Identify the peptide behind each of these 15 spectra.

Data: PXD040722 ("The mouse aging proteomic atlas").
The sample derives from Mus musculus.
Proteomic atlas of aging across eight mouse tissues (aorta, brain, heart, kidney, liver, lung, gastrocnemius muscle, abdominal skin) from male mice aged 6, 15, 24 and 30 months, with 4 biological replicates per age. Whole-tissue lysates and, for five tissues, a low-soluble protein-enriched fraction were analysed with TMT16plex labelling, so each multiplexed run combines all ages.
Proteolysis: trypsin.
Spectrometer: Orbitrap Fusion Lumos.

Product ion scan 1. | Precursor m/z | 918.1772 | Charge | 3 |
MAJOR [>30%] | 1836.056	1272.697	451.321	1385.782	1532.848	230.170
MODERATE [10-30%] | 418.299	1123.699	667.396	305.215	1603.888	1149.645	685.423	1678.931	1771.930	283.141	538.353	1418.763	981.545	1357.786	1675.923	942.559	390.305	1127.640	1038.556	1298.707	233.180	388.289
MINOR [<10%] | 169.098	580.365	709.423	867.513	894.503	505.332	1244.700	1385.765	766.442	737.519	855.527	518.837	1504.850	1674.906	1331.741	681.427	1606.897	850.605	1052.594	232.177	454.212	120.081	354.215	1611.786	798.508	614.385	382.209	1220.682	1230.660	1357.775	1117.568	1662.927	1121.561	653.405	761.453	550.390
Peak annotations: {"y(1)": 451.321, "y(2)": 580.365, "y(3)": 667.396, "y(5)": 867.513, "y(7)": 1052.594, "y(8)": 1149.645, "y(9)": 1220.682, "b(1)": 737.519, "b(2)": 850.605, "b(4) 2+": 518.837, "b(5)": 1123.699, "b(6)": 1272.697, "b(7)": 1385.782, "b(8)": 1532.848, "b(9)": 1603.888, "a(6)": 1244.700, "a(7)": 1357.786, "a(8)": 1504.850, "PAN internal": 283.141, "PANV internal": 382.209, "immonium F": 120.081, "whole tag": 305.215}
What it could be:
#1 [+304.2071]-K[+304.2071]LGESC[+45.9877]IFAPANVTSEK[+304.2071] (fairly high, 90%)
From protein: 3-hydroxyacyl-CoA dehydrogenase type-2 (Hsd17b10, O08756)
Measured neutral mass: 2751.510 Da

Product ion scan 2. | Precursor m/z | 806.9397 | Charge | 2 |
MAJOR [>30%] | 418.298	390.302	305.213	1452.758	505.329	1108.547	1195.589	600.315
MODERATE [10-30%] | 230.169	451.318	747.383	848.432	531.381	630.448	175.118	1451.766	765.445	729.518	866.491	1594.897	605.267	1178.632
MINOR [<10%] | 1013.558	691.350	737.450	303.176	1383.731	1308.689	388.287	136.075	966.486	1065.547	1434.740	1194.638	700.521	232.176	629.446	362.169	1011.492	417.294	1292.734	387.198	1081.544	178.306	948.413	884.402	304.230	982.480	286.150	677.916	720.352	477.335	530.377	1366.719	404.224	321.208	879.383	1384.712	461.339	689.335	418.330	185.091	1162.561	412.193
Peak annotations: {"y(1)": 451.318, "y(2)": 600.315, "y(3)": 747.383, "y(4)": 848.432, "y(5)": 1011.492, "y(6)": 1108.547, "y(7)": 1195.589, "b(1)": 418.298, "b(2)": 505.329, "b(4)": 765.445, "b(5)": 866.491, "b(6)": 1013.558, "b(7)": 1162.561, "a(1)": 390.302, "a(2)": 477.335, "a(4)": 737.450, "SP internal": 185.091, "PYT internal": 362.169, "immonium Y": 136.075, "whole tag": 305.213}
What it could be:
#1 [+304.2071]-ISPYTFC[+45.9877]K[+304.2071] (fairly high, 90%)
From protein: Guanylate cyclase soluble subunit beta-1 (Gucy1b1, O54865)
Measured neutral mass: 1611.865 Da

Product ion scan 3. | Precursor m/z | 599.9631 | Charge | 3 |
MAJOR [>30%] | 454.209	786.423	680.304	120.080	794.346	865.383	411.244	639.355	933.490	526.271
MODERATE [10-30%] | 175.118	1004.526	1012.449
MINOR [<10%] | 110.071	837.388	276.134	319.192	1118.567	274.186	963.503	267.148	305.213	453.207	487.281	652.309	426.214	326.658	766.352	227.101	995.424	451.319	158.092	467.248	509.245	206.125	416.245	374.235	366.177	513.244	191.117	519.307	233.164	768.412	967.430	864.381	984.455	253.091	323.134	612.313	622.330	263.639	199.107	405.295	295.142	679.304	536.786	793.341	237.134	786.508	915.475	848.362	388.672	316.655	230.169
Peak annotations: {"y(1)": 175.118, "y(2)": 274.186, "y(3)": 411.244, "y(3) 2+": 206.125, "y(4)": 526.271, "y(4) 2+": 263.639, "y(5)": 639.355, "y(6)": 786.423, "y(7)": 933.490, "y(7) 2+": 467.248, "y(8)": 1004.526, "y(9)": 1118.567, "b(1)": 454.209, "b(3)": 680.304, "b(4)": 794.346, "b(5)": 865.383, "b(6)": 1012.449, "y(1)-NH3": 158.092, "y(4)-NH3": 509.245, "y(5)-NH3": 622.330, "y(6)-H2O": 768.412, "y(7)-H2O": 915.475, "b(5)-NH3": 848.362, "b(6)-NH3": 995.424, "a(1)": 426.214, "a(3)": 652.309, "a(4)": 766.352, "a(5)": 837.388, "a(6)": 984.455, "PE-CO internal": 199.107, "PE internal": 227.101, "HV internal": 237.134, "DH internal": 253.091, "FF-CO internal": 267.148, "FF internal": 295.142, "AFF internal": 366.177, "FLDH internal": 513.244, "immonium H": 110.071, "immonium F": 120.080, "whole tag": 305.213}
What it could be:
#1 [+304.2071]-C[+45.9877]PENAFFLDHVR (fairly high, 90%)
From protein: Unconventional myosin-Ic (Myo1c, Q9WTI7)
Measured neutral mass: 1796.867 Da

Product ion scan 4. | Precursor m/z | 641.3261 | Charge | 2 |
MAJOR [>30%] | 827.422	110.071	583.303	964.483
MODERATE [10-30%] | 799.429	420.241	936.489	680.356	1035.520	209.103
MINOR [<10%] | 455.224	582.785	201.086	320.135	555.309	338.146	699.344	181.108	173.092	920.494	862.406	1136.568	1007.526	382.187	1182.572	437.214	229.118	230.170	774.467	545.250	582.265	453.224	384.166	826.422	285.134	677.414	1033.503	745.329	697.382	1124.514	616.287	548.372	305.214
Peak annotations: {"y(4)": 455.224, "y(6)": 699.344, "y(7)": 862.406, "b(1)": 420.241, "b(2)": 583.303, "b(3)": 680.356, "b(4)": 827.422, "b(5)": 964.483, "b(6)": 1035.520, "b(7) 2+": 582.785, "y(2)-H2O": 229.118, "y(4)-H2O": 437.214, "a(2)": 555.309, "a(4)": 799.429, "a(5)": 936.489, "a(6)": 1007.526, "AE-CO internal": 173.092, "HA-CO internal": 181.108, "AE internal": 201.086, "HA internal": 209.103, "FH internal": 285.134, "HAE-H2O internal": 320.135, "HAE internal": 338.146, "PFH internal": 382.187, "PFHA internal": 453.224, "YPFH internal": 545.250, "PFHAE internal": 582.265, "immonium H": 110.071, "whole tag": 305.214}
What it could be:
#1 [TMTpro]-DYPFHAEV (high, 99%)
From protein: Aldo-keto reductase family 1 member B1 (Akr1b1, P45376)
Measured neutral mass: 1280.638 Da

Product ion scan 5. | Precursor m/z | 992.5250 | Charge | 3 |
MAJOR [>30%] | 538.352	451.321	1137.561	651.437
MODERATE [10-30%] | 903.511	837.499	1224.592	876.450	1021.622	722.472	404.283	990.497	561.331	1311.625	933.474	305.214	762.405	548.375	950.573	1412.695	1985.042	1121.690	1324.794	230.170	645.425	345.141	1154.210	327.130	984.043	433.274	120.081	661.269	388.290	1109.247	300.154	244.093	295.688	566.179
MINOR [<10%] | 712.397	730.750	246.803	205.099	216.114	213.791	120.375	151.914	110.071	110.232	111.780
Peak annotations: {"y(1)": 451.321, "y(2)": 538.352, "y(3)": 651.437, "y(4)": 722.472, "y(5)": 837.499, "y(7)": 1021.622, "b(1)": 433.274, "b(2)": 561.331, "b(4)": 762.405, "b(5)": 876.450, "b(6)": 933.474, "b(7)": 990.497, "b(8)": 1137.561, "b(9)": 1224.592, "b(10)": 1311.625, "GF internal": 205.099, "QD internal": 244.093, "ALD internal": 300.154, "TQD-H2O internal": 327.130, "TQD internal": 345.141, "immonium F": 120.081, "whole tag": 305.214}
What it could be:
#1 [TMTpro]-QQNSNGGFSSTQDTVVALDALSK[TMTpro] (high, 99%)
Measured neutral mass: 2974.553 Da

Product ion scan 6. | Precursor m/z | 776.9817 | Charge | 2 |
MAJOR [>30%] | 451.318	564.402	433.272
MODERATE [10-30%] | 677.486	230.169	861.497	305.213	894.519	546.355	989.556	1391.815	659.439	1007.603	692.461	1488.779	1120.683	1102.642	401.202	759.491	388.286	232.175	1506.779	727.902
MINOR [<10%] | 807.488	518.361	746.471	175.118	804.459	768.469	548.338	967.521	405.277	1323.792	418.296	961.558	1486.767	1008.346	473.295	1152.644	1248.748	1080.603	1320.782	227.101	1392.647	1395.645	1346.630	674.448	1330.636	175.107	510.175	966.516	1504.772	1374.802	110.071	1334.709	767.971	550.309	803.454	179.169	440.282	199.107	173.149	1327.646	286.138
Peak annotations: {"y(1)": 451.318, "y(2)": 564.402, "y(3)": 692.461, "y(4)": 807.488, "y(5)": 894.519, "y(6)": 1007.603, "y(7)": 1120.683, "b(1)": 433.272, "b(2)": 546.355, "b(3)": 659.439, "b(4)": 746.471, "b(5)": 861.497, "b(6)": 989.556, "b(7)": 1102.642, "y(3)-H2O": 674.448, "a(1)": 405.277, "a(2)": 518.361, "a(6)": 961.558, "prec-H2O 2+": 767.971, "prec-NH3 2+": 768.469, "whole tag": 305.213}
What it could be:
#1 [TMTpro]-QILSDQLK[TMTpro] (high, 99%)
From protein: Intersectin-1 (Itsn1, Q9Z0R4)
Measured neutral mass: 1551.949 Da

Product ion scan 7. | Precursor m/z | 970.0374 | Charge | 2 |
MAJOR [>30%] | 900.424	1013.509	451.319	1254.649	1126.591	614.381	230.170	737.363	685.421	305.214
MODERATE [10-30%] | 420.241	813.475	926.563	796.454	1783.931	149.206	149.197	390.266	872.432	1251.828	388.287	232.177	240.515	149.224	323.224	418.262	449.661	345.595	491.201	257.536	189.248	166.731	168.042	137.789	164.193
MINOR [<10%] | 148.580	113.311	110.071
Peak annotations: {"y(1)": 451.319, "y(2)": 614.381, "y(3)": 685.421, "y(4)": 813.475, "y(5)": 926.563, "b(1)": 420.241, "b(4)": 737.363, "b(5)": 900.424, "b(6)": 1013.509, "b(7)": 1126.591, "b(8)": 1254.649, "y(4)-NH3": 796.454, "a(5)": 872.432, "whole tag": 305.214}
What it could be:
#1 [TMTpro]-DTSEYIIQAYK[TMTpro] (high, 99%)
From protein: N-alpha-acetyltransferase 25, NatB auxiliary subunit (Naa25, Q8BWZ3)
Measured neutral mass: 1938.060 Da

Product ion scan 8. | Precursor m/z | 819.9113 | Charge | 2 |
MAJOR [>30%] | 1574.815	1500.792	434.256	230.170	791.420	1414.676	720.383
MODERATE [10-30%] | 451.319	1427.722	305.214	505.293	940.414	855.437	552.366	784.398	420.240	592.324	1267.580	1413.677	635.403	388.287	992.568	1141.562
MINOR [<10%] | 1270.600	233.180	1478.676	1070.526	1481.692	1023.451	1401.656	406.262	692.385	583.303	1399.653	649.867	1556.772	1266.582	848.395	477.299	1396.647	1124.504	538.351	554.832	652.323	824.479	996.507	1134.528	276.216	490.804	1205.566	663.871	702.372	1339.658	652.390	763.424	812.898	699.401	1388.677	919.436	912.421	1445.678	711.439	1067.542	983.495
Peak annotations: {"y(1)": 451.319, "y(2)": 552.366, "y(3)": 699.401, "y(4)": 848.395, "y(5)": 919.436, "y(7)": 1134.528, "y(8)": 1205.566, "b(1)": 434.256, "b(2)": 505.293, "b(3)": 592.324, "b(4)": 720.383, "b(5)": 791.420, "b(6)": 940.414, "y(3)-CH4SO": 635.403, "y(4)-CH4SO": 784.398, "y(5)-CH4SO": 855.437, "y(6)-CH4SO": 983.495, "y(7)-CH4SO": 1070.526, "y(8)-CH4SO": 1141.562, "b(4)-H2O": 702.372, "b(7)-CH4SO": 1023.451, "b(8)-CH4SO": 1124.504, "a(1)": 406.262, "a(2)": 477.299, "a(4)": 692.385, "a(5)": 763.424, "a(6)": 912.421, "whole tag": 305.214}
What it could be:
#1 [+304.2071]-EASQAC[+45.9877]M[+15.9949]TK[+304.2071] (fairly high, 90%)
From protein: Ankyrin-1 (Ank1, Q02357)
Measured neutral mass: 1637.808 Da

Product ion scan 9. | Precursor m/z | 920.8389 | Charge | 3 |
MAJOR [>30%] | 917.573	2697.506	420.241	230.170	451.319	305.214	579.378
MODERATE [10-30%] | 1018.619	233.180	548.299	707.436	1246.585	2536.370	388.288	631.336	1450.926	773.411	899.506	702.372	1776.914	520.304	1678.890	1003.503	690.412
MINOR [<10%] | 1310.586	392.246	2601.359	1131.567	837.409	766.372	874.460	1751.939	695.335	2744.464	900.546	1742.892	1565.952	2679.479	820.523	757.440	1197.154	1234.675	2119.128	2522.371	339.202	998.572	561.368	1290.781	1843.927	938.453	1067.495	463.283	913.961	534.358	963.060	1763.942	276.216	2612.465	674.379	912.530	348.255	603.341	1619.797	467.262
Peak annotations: {"y(1)": 451.319, "y(2)": 579.378, "y(3)": 707.436, "y(4)": 820.523, "y(5)": 917.573, "y(6)": 1018.619, "y(7)": 1450.926, "y(8)": 1565.952, "b(1)": 420.241, "b(2)": 548.299, "b(3)": 695.335, "b(4)": 766.372, "b(5)": 837.409, "b(6)": 938.453, "b(7)": 1067.495, "b(9)": 1310.586, "b(10)": 1742.892, "b(11)": 1843.927, "y(2)-H2O": 561.368, "y(3)-NH3": 690.412, "y(5)-NH3": 900.546, "b(3)-CH4SO": 631.336, "b(4)-CH4SO": 702.372, "b(5)-CH4SO": 773.411, "b(6)-CH4SO": 874.460, "b(7)-CH4SO": 1003.503, "b(8)-CH4SO": 1131.567, "b(9)-CH4SO": 1246.585, "b(10)-CH4SO": 1678.890, "b(11)-NH3 2+": 913.961, "a(1)": 392.246, "a(2)": 520.304, "prec-CH4SO 3+": 899.506, "PLQ internal": 339.202, "PLQQ internal": 467.262, "K[TMTpro]T internal": 534.358, "whole tag": 305.214}
What it could be:
#1 [TMTpro]-DQM[Oxidation]AATEQDK[TMTpro]TPLQQK[TMTpro] (high, 99%)
From protein: Sarcoplasmic/endoplasmic reticulum calcium ATPase 1 (Atp2a1, Q8R429)
Measured neutral mass: 2759.495 Da

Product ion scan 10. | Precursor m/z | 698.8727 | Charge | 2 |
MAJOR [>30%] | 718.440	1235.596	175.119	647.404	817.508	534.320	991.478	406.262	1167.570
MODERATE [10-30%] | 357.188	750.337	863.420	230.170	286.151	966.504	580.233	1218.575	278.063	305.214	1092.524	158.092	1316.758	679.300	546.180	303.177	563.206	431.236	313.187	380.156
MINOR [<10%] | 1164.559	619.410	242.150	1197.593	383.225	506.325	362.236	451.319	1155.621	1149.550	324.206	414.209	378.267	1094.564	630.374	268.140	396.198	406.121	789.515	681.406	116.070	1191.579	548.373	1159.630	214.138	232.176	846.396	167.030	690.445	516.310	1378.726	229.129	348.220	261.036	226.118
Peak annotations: {"y(1)": 175.119, "y(2)": 303.177, "y(3)": 431.236, "y(4)": 580.233, "y(5)": 679.300, "y(6)": 750.337, "y(7)": 863.420, "y(8)": 991.478, "b(1)": 406.262, "b(2)": 534.320, "b(3)": 647.404, "b(4)": 718.440, "b(5)": 817.508, "b(6)": 966.504, "b(7)": 1094.564, "y(1)-NH3": 158.092, "y(2)-NH3": 286.151, "y(3)-NH3": 414.209, "y(4)-NH3": 563.206, "y(7)-NH3": 846.396, "b(2)-H2O": 516.310, "b(3)-NH3": 630.374, "a(1)": 378.267, "a(2)": 506.325, "a(3)": 619.410, "a(4)": 690.445, "a(5)": 789.515, "QL internal": 242.150, "C[+45.9877]Q internal": 278.063, "QLA internal": 313.187, "C[+45.9877]QQ internal": 406.121, "whole tag": 305.214}
What it could be:
#1 [+304.2071]-TQLAVC[+45.9877]QQR (fairly high, 90%)
From protein: Peptidyl-prolyl cis-trans isomerase FKBP4 (Fkbp4, P30416)
Measured neutral mass: 1395.731 Da

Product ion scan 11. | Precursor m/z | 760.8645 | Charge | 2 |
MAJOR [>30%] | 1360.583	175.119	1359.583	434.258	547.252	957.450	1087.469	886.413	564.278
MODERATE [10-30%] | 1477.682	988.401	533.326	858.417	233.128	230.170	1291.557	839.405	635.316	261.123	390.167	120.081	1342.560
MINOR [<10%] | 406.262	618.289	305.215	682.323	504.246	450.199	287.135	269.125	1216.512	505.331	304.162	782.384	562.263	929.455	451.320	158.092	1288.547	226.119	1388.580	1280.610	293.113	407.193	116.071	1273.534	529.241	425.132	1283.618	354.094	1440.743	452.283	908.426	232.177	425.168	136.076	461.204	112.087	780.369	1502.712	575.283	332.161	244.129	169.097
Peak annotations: {"y(1)": 175.119, "y(2)": 304.162, "y(4)": 564.278, "y(5)": 635.316, "y(6)": 782.384, "y(7)": 839.405, "y(8)": 988.401, "y(9)": 1087.469, "b(1)": 434.258, "b(2)": 533.326, "b(3)": 682.323, "b(5)": 886.413, "b(6)": 957.450, "y(1)-NH3": 158.092, "y(2)-NH3": 287.135, "y(3)-NH3": 450.199, "y(4)-NH3": 547.252, "y(5)-NH3": 618.289, "a(1)": 406.262, "a(2)": 505.331, "a(5)": 858.417, "a(6)": 929.455, "AP internal": 169.097, "PY-CO internal": 233.128, "PY internal": 261.123, "YE internal": 293.113, "APY internal": 332.161, "C[+45.9877]GF internal": 354.094, "PYE internal": 390.167, "C[+45.9877]GFA internal": 425.132, "APYE internal": 461.204, "immonium R-NH3": 112.087, "immonium F": 120.081, "immonium Y": 136.076, "whole tag": 305.215}
What it could be:
#1 [+304.2071]-EVC[+45.9877]GFAPYER (fairly high, 90%)
From protein: Large ribosomal subunit protein eL36 (Rpl36, P47964)
Measured neutral mass: 1519.714 Da

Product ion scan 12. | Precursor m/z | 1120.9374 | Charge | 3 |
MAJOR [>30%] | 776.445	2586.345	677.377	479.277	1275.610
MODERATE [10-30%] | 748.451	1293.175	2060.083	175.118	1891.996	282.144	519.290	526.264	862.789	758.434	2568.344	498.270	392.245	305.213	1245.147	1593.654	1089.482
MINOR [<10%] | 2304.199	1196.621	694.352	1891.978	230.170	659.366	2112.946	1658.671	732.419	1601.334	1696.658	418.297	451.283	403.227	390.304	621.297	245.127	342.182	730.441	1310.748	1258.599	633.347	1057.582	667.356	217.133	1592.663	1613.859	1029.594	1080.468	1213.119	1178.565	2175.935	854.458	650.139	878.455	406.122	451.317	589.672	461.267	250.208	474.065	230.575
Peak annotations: {"y(1)": 175.118, "y(3)": 403.227, "y(11)": 1178.565, "y(12)": 1275.610, "y(13) 2+": 854.458, "y(15)": 1891.996, "y(17)": 2060.083, "y(19)": 2304.199, "y(22) 2+": 1293.175, "b(1)": 392.245, "b(2)": 479.277, "b(4)": 677.377, "b(5)": 776.445, "b(8)": 1057.582, "b(2)-H2O": 461.267, "b(4)-H2O": 659.366, "b(5)-H2O": 758.434, "a(2)": 451.283, "a(5)": 748.451, "PF-CO internal": 217.133, "PF internal": 245.127, "PPS internal": 282.144, "PFP internal": 342.182, "PPSPF internal": 526.264, "whole tag": 305.213}
What it could be:
#1 [TMTpro]-SSPTVPPSPFPAPSK[TMTpro]PSATSATQELDR (fairly high, 90%)
From protein: Transforming growth factor beta-1-induced transcript 1 protein (Tgfb1i1, Q62219)
Measured neutral mass: 3359.790 Da

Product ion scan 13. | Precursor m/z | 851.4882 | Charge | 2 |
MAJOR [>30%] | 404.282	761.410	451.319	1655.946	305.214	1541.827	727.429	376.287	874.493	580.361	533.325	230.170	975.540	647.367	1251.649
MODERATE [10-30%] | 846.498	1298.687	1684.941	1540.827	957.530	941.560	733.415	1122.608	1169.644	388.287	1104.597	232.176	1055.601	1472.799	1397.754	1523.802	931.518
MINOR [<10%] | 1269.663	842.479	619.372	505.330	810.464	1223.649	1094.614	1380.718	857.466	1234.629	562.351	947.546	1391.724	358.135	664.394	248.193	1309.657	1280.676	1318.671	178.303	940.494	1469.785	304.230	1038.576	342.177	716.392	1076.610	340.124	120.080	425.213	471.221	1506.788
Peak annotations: {"y(1)": 451.319, "y(2)": 580.361, "y(3)": 727.429, "y(5)": 941.560, "y(6)": 1055.601, "y(7)": 1169.644, "y(8)": 1298.687, "b(1)": 404.282, "b(2)": 533.325, "b(3)": 647.367, "b(4)": 761.410, "b(5)": 874.493, "b(6)": 975.540, "b(7)": 1122.608, "b(8)": 1251.649, "y(2)-H2O": 562.351, "y(4)-H2O": 810.464, "y(6)-NH3": 1038.576, "y(8)-H2O": 1280.676, "b(5)-NH3": 857.466, "b(6)-H2O": 957.530, "b(7)-H2O": 1104.597, "b(8)-NH3": 1234.629, "a(1)": 376.287, "a(2)": 505.330, "a(3)": 619.372, "a(4)": 733.415, "a(5)": 846.498, "a(6)": 947.546, "a(7)": 1094.614, "a(8)": 1223.649, "prec-H2O 2+": 842.479, "ENN-H2O internal": 340.124, "NNL internal": 342.177, "ENN internal": 358.135, "ENNL internal": 471.221, "immonium F": 120.080, "whole tag": 305.214}
What it could be:
#1 [TMTpro]-VENNLTFEK[TMTpro] (high, 99%)
Measured neutral mass: 1700.962 Da

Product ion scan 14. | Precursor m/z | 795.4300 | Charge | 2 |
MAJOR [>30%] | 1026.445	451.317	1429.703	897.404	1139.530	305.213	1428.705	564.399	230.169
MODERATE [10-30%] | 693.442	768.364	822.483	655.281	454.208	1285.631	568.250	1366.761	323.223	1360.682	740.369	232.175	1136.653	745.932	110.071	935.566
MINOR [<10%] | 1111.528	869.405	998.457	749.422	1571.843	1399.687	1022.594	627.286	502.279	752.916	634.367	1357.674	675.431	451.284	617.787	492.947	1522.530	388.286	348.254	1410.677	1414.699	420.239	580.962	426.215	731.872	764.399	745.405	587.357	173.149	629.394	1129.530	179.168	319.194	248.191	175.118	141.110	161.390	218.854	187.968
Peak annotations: {"y(1)": 451.317, "y(2)": 564.399, "y(3)": 693.442, "y(4)": 822.483, "y(5)": 935.566, "y(6)": 1022.594, "b(1)": 454.208, "b(2)": 568.250, "b(3)": 655.281, "b(4)": 768.364, "b(5)": 897.404, "b(6)": 1026.445, "b(7)": 1139.530, "y(3)-H2O": 675.431, "a(1)": 426.215, "a(3)": 627.286, "a(4)": 740.369, "a(5)": 869.405, "a(6)": 998.457, "whole tag": 305.213}
What it could be:
#1 [+304.2071]-C[+45.9877]NSLEEIK[+304.2071] (fairly high, 90%)
From protein: Spectrin alpha chain, non-erythrocytic 1 (Sptan1, P16546)
Measured neutral mass: 1588.845 Da

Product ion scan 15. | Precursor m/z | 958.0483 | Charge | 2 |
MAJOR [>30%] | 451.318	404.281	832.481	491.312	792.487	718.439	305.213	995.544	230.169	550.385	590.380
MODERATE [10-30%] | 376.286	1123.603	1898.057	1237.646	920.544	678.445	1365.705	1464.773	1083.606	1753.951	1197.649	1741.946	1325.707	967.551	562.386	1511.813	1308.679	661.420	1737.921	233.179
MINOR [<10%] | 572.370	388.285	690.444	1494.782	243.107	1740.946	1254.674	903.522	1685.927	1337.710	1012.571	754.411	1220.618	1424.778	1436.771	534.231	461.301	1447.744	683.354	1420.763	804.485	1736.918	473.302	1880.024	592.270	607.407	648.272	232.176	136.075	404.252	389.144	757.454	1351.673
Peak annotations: {"y(1)": 451.318, "y(2)": 550.385, "y(3)": 678.445, "y(4)": 792.487, "y(5)": 920.544, "y(6)": 1083.606, "y(7)": 1197.649, "y(8)": 1325.707, "y(9)": 1424.778, "y(10)": 1511.813, "b(1)": 404.281, "b(2)": 491.312, "b(3)": 590.380, "b(4)": 718.439, "b(5)": 832.481, "b(6)": 995.544, "b(7)": 1123.603, "b(8)": 1237.646, "b(9)": 1365.705, "b(10)": 1464.773, "y(3)-NH3": 661.420, "y(5)-NH3": 903.522, "y(8)-NH3": 1308.679, "y(10)-NH3": 1494.782, "b(2)-H2O": 473.302, "b(3)-H2O": 572.370, "b(8)-NH3": 1220.618, "b(10)-NH3": 1447.744, "a(1)": 376.286, "a(3)": 562.386, "a(4)": 690.444, "a(5)": 804.485, "a(6)": 967.551, "a(9)": 1337.710, "a(10)": 1436.771, "QN internal": 243.107, "QNYQ internal": 534.231, "immonium Y": 136.075, "whole tag": 305.213}
What it could be:
#1 [TMTpro]-VSVQNYQNQVK[TMTpro] (high, 99%)
From protein: N-fatty-acyl-amino acid synthase/hydrolase PM20D1 (Pm20d1, Q8C165)
Measured neutral mass: 1914.082 Da